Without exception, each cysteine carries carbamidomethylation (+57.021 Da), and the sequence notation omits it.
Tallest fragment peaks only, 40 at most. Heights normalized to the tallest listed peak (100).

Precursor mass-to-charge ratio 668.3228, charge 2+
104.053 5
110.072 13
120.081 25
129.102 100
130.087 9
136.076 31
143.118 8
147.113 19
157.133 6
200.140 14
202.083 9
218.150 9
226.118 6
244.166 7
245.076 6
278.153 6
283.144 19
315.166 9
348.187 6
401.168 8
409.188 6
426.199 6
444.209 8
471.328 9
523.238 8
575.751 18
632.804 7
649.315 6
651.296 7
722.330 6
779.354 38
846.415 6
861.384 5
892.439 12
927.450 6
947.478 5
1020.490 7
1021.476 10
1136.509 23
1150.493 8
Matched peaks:
147.113,y1 +K
278.153,y2 +M
523.238,y4 +NM
651.296,y5 +Q
722.330,y6 +A
779.354,y7 +G
892.439,y8 +I
1021.476,y9 +E
1136.509,y10 +D
632.804,y11++ +K
200.140,b2 +AK
315.166,b3 +D
444.209,b4 +E
927.450,b9
129.102,y1-H2O
130.087,y1-NH3
426.199,b4-H2O
104.053,immonium M
Best candidate: AKDEIGAQNMMK (prob. 0.99)
Elemental formula: C54H94N16O19S2 | Monoisotopic mass: 1334.6323 Da | Intensity explained: 57% | Bonds covered: 11 of 11 | Measured neutral mass: 1334.631 Da

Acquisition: Material from Dreissena rostriformis bugensis was analysed. Sample conditions: material: digestive gland. Digestion of the proteins employed trypsin. Spectra were acquired on Q Exactive HF-X.